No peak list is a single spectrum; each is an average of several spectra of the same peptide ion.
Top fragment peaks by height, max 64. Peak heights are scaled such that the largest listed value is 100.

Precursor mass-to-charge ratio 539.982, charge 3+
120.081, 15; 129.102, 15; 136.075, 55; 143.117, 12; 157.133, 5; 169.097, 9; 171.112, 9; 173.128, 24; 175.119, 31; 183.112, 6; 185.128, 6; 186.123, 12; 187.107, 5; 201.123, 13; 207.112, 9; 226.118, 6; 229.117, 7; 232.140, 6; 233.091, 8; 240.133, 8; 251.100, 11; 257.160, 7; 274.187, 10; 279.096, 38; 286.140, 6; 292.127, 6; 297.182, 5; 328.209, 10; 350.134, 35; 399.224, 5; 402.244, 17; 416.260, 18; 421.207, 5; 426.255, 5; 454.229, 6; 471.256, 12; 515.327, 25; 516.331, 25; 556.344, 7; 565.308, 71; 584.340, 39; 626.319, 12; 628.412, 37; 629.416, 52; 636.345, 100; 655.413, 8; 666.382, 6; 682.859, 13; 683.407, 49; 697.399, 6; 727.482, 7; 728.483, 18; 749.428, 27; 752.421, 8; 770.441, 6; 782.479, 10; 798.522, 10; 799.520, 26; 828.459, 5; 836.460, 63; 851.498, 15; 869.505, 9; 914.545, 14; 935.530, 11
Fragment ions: 175.119 is y1 +R | 274.187 is y2 +V | 402.244 is y3 +Q | 565.308 is y4 +Y | 636.345 is y5 +A | 749.428 is y6 +L | 836.460 is y7 +S | 935.530 is y8 +V | 171.112 is b2 +VA | 471.256 is b4 +K[+57.0215]D | 584.340 is b5 +L | 683.407 is b6 +V | 782.479 is b7 +V | 869.505 is b8 +S | 257.160 is y2-NH3 | 454.229 is b4-NH3 | 666.382 is b6-NH3 | 851.498 is b8-H2O | 426.255 is b8-H2O(2+) | 143.117 is a2 | 556.344 is a5 | 655.413 is a6 | 157.133 is int LA-CO | 169.097 is int VS-H2O | 173.128 is int SL-CO | 183.112 is int SL-H2O | 185.128 is int LA | 187.107 is int VS | 201.123 is int SL | 229.117 is int DL | 292.127 is int YQ | 136.075 is imm Y
Matches:
#1 VAK[+57.0215]DLVVSLAYQVR | 60%
#2 VAKD[+57.0215]LVVSLAYQVR | 30%
#3 [+57.0215]-VAKDLVVSLAYQVR | 5%
The peaks do not settle the modification site.
From protein: FKBP-type peptidyl-prolyl cis-trans isomerase SlyD (slyD, P0A9K9)
Species: Escherichia coli

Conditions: Species: Escherichia coli. Fragmentation was done with HCD.